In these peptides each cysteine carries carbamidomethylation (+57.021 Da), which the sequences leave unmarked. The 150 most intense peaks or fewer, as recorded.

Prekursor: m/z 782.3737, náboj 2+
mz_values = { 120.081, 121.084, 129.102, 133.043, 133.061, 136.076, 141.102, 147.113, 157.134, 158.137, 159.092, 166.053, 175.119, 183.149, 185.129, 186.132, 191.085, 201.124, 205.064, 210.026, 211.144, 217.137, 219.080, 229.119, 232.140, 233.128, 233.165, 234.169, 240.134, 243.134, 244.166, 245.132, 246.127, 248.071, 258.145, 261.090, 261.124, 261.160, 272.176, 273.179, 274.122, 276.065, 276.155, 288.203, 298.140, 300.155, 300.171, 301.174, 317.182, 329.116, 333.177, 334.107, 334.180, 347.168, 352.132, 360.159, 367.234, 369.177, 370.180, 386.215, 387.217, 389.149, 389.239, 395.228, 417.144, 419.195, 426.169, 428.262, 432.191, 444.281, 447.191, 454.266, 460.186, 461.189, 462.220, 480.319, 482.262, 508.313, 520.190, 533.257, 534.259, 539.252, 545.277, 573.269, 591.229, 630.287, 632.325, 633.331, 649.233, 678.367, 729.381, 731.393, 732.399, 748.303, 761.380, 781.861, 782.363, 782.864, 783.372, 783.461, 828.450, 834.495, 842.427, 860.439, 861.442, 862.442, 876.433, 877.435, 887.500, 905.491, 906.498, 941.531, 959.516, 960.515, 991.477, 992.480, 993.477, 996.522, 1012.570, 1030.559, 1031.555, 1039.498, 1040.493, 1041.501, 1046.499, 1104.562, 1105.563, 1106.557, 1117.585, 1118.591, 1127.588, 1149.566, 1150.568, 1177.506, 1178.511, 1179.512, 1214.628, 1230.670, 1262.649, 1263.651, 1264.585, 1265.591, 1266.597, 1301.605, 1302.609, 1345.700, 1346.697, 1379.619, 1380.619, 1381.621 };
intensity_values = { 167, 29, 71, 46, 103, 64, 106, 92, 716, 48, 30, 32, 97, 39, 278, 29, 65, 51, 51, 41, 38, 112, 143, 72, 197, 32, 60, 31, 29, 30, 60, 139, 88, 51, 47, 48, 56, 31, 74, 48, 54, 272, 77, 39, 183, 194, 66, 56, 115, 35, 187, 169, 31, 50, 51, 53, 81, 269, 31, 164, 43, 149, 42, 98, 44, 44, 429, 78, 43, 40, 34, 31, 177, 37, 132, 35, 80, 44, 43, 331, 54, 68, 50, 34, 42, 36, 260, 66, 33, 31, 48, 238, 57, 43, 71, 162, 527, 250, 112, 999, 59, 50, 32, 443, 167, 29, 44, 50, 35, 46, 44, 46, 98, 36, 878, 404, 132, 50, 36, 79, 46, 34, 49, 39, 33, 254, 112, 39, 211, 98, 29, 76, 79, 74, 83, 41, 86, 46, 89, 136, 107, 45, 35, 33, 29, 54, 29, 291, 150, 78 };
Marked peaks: 147.113 = y1 +K, 276.155 = y2 +E, 333.177 = y3 +G, 462.220 = y4 +E, 533.257 = y5 +A, 632.325 = y6 +V, 731.393 = y7 +V, 860.439 = y8 +E, 991.477 = y9 +M, 1104.562 = y10 +I, 1264.585 = y11 +C, 1379.619 = y12 +D, 185.129 = b2 +AI, 300.155 = b3 +D, 460.186 = b4 +C, 573.269 = b5 +I, 129.102 = y1-18, 258.145 = y2-18, 842.427 = y8-18, 157.134 = a2, 432.191 = a4, 545.277 = a5, 201.124 = int ID-28, 217.137 = int IM-28, 229.119 = int ID, 245.132 = int IM, 246.127 = int CI-28, 248.071 = int DC-28, 261.090 = int ME, 274.122 = int CI, 276.065 = int DC, 360.159 = int MEV, 389.149 = int IDC, 520.190 = int DCIM, 133.043 = C(cam) immonium, 158.137 = a2 13C, 186.132 = b2 13C, 334.180 = y3 13C, 461.189 = b4 13C, 534.259 = y5 13C, 633.331 = y6 13C, 732.399 = y7 13C, 861.442 = y8 13C, 862.442 = y8 13C2, 992.480 = y9 13C, 993.477 = y9 13C2, 1105.563 = y10 13C, 1106.557 = y10 13C2, 1265.591 = y11 13C, 1266.597 = y11 13C2, 1380.619 = y12 13C, 1381.621 = y12 13C2
Leading candidate: AIDCIMEVVAEGEK, very strong, 99%
Calculated mass: 1562.7320 Da; Precursor error: +0.5 ppm; Explained intensity: 47%; Bonds covered: 12 of 13; Precursor neutral mass: 1562.733 Da; Specificity: one end was not made by the enzyme

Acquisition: Species sampled: Synechocystis sp. PCC 6803 substr. GT-I. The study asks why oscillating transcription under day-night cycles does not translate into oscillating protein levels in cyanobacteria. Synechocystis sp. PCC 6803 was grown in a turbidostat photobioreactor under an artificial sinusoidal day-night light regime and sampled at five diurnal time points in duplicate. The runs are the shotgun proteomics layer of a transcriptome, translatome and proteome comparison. Sample conditions: strain: PCC 6803 substrain GT-I; material: cells; medium: BG-11; setting: turbidostat photobioreactor, artificial day-night light regime, 7% CO2. Proteins were digested with trypsin. Setup: Q Exactive HF, HCD.